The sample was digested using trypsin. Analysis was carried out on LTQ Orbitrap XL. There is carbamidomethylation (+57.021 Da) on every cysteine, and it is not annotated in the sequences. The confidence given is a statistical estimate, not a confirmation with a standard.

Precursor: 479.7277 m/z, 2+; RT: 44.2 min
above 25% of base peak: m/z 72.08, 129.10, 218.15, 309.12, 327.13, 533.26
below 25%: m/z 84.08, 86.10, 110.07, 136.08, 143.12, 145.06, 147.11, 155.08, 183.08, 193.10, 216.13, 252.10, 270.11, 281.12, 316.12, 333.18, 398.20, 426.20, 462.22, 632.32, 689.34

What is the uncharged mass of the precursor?
It is 957.441 Da, since (m/z − 1.00728) × 2 gives that value.

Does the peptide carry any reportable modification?
Yes, the peptide carries cyclisation to pyroglutamate on the N-terminus.

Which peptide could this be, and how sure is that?
[Gln->pyro-Glu]-QASGVAEDAK 99%

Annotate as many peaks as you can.
imm(V): 72.08
imm(K-NH3): 84.08
y(1)-H2O: 129.10
int(SG): 145.06
y(1): 147.11
a(2): 155.08
b(2): 183.08
y(2): 218.15
b(3)-H2O: 252.10
b(3): 270.11
b(4)-H2O: 309.12
int(AED): 316.12
b(4): 327.13
y(3): 333.18
a(5): 398.20
b(5): 426.20
y(4): 462.22
y(5): 533.26
y(6): 632.32
y(7): 689.34